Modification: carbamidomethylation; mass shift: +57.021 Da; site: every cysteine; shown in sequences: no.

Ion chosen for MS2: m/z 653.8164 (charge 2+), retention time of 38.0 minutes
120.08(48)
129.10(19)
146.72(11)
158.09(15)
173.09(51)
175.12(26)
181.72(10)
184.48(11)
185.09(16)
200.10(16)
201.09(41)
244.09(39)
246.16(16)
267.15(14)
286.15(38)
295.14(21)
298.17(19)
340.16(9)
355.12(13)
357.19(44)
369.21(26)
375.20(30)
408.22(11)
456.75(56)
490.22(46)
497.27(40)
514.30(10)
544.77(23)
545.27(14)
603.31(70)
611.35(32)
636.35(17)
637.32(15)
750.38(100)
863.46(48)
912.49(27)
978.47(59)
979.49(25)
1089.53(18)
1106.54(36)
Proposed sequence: AEQDLFIDEAR
Estimated confidence: secure, 99%
Precursor mass error: -1.4 ppm | Backbone bonds with an ion: 9 of 10 | Order taken from the database: A1-E2
Assigned peaks:
  120.08 Imm-F
  158.09 y(1)-NH3
  173.09 a(2)
  175.12 y(1)
  201.09 b(2)
  244.09 internal-QD
  246.16 y(2)
  357.19 y(3)-H2O
  375.20 y(3)
  490.22 y(4)
  544.77 y(9)-H2O^2
  545.27 y(9)-NH3^2
  603.31 y(5)
  750.38 y(6)
  863.46 y(7)
  978.47 y(8)
  1106.54 y(9)

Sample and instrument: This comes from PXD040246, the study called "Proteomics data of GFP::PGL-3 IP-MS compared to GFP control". This sample is of Caenorhabditis elegans origin. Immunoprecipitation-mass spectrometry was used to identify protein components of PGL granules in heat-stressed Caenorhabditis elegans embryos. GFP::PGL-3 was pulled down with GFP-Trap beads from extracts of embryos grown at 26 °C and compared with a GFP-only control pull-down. Experimental condition: material: embryos; treatment: heat stress (26 °C); extract: GFP-Trap immunoprecipitation. Protein cleavage by trypsin. Mass spectrometer Orbitrap Exploris 480, fragmentation HCD.